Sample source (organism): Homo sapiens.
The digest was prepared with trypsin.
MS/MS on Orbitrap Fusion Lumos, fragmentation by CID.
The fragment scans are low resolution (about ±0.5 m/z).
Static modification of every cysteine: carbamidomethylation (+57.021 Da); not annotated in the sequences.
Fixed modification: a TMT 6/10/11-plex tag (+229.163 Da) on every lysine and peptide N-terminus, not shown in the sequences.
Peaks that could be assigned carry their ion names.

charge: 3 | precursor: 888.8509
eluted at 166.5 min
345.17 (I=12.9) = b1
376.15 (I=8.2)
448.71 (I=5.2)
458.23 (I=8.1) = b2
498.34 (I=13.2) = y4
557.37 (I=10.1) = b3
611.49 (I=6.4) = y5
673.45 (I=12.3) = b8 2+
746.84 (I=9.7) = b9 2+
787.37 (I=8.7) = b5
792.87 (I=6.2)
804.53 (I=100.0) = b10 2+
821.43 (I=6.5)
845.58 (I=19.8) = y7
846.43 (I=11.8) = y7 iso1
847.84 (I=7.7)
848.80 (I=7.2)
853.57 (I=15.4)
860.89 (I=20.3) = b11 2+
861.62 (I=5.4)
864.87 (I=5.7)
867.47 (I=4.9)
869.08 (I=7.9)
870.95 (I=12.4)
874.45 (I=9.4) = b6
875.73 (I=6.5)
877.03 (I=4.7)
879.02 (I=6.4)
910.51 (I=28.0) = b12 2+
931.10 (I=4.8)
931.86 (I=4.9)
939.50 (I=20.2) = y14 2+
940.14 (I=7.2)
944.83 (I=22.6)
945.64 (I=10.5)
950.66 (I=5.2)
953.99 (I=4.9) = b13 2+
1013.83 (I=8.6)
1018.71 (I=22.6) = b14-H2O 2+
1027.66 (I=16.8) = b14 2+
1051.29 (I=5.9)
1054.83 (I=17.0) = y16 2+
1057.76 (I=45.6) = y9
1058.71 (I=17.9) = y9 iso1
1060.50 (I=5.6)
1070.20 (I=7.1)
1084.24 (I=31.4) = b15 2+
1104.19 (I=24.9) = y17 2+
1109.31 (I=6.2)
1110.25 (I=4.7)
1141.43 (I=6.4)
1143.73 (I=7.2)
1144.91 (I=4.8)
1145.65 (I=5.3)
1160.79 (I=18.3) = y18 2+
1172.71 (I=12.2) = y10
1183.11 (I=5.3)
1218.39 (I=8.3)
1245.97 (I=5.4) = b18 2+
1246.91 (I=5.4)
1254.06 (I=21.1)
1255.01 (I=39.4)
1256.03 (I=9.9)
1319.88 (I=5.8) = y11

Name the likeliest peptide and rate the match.
DIVTESNKFDLVSFIPLLR (confidence 99%)

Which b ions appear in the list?
b1, b2, b3, b5, b6, b8, b9, b10, b11, b12, b13, b14, b15 and b18.

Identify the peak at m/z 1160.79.
Ion: y18 2+. m/z: 1160.79. Corresponds to the last 18 residues (IVTESNKFDLVSFIPLLR), charge 2+.

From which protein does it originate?
Protein VAC14 homolog (VAC14, Q08AM6), residues 163 to 181.